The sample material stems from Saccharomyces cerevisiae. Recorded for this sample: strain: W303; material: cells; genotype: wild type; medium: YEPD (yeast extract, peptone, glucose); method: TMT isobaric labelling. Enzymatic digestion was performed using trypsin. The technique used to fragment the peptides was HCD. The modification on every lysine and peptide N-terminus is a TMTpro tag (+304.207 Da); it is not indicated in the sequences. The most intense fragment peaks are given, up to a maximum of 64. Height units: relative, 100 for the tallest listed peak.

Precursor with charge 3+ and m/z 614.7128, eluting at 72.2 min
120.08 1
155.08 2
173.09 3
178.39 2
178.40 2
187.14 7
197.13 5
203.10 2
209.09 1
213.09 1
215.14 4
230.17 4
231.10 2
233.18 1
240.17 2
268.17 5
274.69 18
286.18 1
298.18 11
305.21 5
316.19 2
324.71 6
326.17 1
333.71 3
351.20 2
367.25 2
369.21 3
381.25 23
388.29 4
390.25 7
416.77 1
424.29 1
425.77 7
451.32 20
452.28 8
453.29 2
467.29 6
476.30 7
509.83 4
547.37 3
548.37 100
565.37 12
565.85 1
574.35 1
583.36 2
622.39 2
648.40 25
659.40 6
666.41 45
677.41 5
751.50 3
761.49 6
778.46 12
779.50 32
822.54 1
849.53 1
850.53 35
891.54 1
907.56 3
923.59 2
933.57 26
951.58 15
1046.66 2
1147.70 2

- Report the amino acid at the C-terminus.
  The residue is lysine (K).

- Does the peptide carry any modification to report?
  No, none to report.

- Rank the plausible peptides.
    FLTLATLTEPK | secure, 99%

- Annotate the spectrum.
  451.32 = y1, 548.37 = y2, 274.69 = y2++, 677.41 = y3, 778.46 = y4, 891.54 = y5, 452.28 = b1, 565.37 = b2, 666.41 = b3, 779.50 = b4, 850.53 = b5, 951.58 = b6, 659.40 = y3-H2O, 648.40 = b3-H2O, 761.49 = b4-H2O, 933.57 = b6-H2O, 1046.66 = b7-H2O, 1147.70 = b8-H2O, 424.29 = a1, 751.50 = a4, 822.54 = a5, 923.59 = a6, 155.08 = int AT-H2O, 173.09 = int AT, 187.14 = int LT-CO, 197.13 = int LT-H2O, 203.10 = int TE-CO, 213.09 = int TE-H2O, 215.14 = int LT, 231.10 = int TE, 268.17 = int TLA-H2O, 286.18 = int TLA, 298.18 = int TLT-H2O, 316.19 = int TLT, 120.08 = F immonium, 305.21 = whole tag

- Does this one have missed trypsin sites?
  Zero.

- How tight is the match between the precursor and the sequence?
  The theoretical value, m/z 614.7126, yields a relative error of +0.3 ppm.

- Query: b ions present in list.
  b1, b2, b3, b4, b5 and b6.